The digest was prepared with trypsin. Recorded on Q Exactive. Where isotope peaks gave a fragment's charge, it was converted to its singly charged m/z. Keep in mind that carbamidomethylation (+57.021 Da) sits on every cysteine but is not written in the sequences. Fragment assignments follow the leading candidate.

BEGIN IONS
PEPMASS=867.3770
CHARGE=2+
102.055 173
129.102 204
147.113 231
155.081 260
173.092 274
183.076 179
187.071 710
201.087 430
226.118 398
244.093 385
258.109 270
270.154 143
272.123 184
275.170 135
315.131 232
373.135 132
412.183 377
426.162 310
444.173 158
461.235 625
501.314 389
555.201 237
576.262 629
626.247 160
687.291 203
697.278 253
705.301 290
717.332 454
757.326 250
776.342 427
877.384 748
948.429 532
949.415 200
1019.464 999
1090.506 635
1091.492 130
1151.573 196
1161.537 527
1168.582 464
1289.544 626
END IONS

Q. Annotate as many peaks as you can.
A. 147.113 = y1 +K; 275.170 = y2 +Q; 461.235 = y4 +GE; 576.262 = y5 +N[Deamidated]; 705.301 = y6 +E; 776.342 = y7 +A; 877.384 = y8 +T; 948.429 = y9 +A; 1019.464 = y10 +A; 1090.506 = y11 +A; 1161.537 = y12 +A; 201.087 = b2 +EA; 444.173 = b5 +EGG; 129.102 = y1-18; 687.291 = y6-18; 183.076 = b2-18; 426.162 = b5-18; 555.201 = b6-18; 626.247 = b7-18; 697.278 = b8-18; 102.055 = a1; 173.092 = a2; 187.071 = int EG; 244.093 = int EGG; 258.109 = int EQ; 272.123 = int EAA; 315.131 = int GEQ; 373.135 = int EGGE

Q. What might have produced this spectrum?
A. EAEGGEAAAATAEN[Deamidated]GEQK
Assignment confidence: 99%